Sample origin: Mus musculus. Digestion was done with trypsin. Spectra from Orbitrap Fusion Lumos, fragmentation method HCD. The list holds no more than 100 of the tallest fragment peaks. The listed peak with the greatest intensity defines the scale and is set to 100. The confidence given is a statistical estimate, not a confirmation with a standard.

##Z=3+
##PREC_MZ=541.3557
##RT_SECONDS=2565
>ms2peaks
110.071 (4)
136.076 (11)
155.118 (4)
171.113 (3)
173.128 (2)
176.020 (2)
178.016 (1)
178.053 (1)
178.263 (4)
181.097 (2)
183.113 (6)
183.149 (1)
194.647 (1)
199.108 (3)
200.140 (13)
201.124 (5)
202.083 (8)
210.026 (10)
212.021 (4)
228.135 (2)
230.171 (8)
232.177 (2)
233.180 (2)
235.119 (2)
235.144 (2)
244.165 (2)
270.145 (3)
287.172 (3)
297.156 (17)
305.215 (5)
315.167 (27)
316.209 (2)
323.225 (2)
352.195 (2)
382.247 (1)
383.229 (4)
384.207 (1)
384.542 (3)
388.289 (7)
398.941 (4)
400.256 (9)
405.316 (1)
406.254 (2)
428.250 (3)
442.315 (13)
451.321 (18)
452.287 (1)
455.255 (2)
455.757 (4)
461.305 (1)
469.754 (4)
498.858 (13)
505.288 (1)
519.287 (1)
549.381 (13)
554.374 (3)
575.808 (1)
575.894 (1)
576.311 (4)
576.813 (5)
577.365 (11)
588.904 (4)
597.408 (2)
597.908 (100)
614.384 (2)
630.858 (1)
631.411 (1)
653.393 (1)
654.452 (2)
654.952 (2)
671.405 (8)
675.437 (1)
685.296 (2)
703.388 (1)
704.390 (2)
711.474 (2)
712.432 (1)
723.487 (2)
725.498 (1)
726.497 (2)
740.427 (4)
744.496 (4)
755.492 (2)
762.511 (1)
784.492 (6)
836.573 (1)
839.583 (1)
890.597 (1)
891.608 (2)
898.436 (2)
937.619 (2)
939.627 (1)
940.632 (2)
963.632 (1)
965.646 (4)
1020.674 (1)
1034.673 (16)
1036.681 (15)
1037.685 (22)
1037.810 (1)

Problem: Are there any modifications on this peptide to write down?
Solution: Yes, specifically a TMTpro tag on K8 and a TMTpro tag on K9.

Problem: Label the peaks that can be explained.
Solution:
- 451.321: y1
- 442.315: y2^2
- 498.858: y3^2
- 549.381: y4^2
- 597.908: y5^2
- 654.452: y6^2
- 711.474: y7^2
- 201.124: b2
- 315.167: b3
- 428.250: b4
- 588.904: y5-18^2
- 183.113: b2-18
- 297.156: b3-18
- 577.365: b8-18^2
- 173.128: a2
- 287.172: a3
- 400.256: a4
- 171.113: PT-28 internal
- 181.097: PT-18 internal
- 199.108: PT internal
- 200.140: NI-28 internal
- 202.083: SN internal
- 228.135: NI internal
- 744.496: PTIK[+304.2071] internal
- 305.215: whole tag
- 654.952: y6^2 iso1

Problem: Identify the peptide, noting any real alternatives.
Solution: ISNIPTIK[+304.2071]K[+304.2071] 0.99

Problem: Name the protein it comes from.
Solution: Glutathione S-transferase A4 (Gsta4, P24472), residues 188 to 196.

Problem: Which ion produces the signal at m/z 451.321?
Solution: m/z 451.321 is y1: the last residue (K), charge 1+.

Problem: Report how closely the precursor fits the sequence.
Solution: Computed m/z 541.3547, giving +1.8 ppm error.

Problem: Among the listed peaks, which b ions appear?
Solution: b2, b3 and b4.